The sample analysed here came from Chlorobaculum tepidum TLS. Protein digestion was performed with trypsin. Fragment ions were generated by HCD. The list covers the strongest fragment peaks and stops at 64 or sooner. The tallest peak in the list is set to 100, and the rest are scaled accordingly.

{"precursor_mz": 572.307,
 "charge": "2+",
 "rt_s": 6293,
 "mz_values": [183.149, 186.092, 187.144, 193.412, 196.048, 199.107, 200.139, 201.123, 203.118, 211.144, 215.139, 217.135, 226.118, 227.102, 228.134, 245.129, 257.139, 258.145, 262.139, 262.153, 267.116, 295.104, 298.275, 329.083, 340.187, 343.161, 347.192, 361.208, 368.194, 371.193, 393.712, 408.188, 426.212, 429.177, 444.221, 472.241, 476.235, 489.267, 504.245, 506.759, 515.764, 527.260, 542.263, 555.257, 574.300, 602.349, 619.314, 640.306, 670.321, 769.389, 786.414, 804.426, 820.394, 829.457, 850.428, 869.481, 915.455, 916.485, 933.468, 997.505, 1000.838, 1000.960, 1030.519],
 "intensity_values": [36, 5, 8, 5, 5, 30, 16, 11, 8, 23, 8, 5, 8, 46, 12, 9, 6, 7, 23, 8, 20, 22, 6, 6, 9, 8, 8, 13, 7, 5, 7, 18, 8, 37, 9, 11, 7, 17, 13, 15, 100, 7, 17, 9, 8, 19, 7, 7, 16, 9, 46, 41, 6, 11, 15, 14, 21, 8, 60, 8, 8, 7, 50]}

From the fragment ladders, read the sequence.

The 2+ precursor ion, m/z 572.307, has neutral mass 1142.599 Da.

Start at 19.018 (water plus a proton) and follow the y series from the C-terminus:
y2 262.139: +243.121 = a gap consistent with D + K, or R + S
y3 361.208: +99.069 = V
y4 489.267: +128.059 = Q
y5 602.349: +113.082 = L/I
y? 804.426: +202.077 = a gap consistent with A + M, or C + V, or D + S, or T + T
y? 933.468: +129.042 = E
y? 1030.519: +97.051 = P
Difference between MH+ and the last y ion: 113.09 = L/I

b ladder as read from the N-terminus, with a proton (1.007) as the base:
b2 211.144: +210.137 = a gap consistent with L/I + P
b3 340.187: +129.043 = E
b? 542.263: +202.076 = a gap consistent with A + M, or C + V, or D + S, or T + T
b? 997.505: +455.242 = an open gap
Mass difference, last b ion to MH+ minus H2O: 128.09 = K

b 997.505 plus y 262.139 differs from the neutral mass plus two protons by 115.03 = D

Partial sequence: LPE<gap 202.076>LQVDK. Read L as L or I.

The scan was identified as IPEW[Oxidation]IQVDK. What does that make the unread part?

W[Oxidation] weighs 202.074, for the gap of 202.076.
Peptide mass: 1142.597 Da (calculated).

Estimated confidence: 90%
Annotation:
515.764  y8²⁺
933.468  y7
1030.519  y8
786.414  y6-H2O
227.102  int(PE)
804.426  y6
429.177  int(PEW[Oxidation])
183.149  a2
199.107  int(PE-CO)
262.139  y2
211.144  b2
915.455  y7-H2O
602.349  y5
489.267  y4
542.263  b4
670.321  int(PEW[Oxidation]IQ)
200.139  int(QV-CO)
506.759  y8-H2O²⁺
361.208  y3
228.134  int(QV)
472.241  y4-NH3
769.389  int(PEW[Oxidation]IQV)
444.221  int(W[Oxidation]IQ)
340.187  b3
343.161  int(QVD)
997.505  b8
393.712  y6-H2O²⁺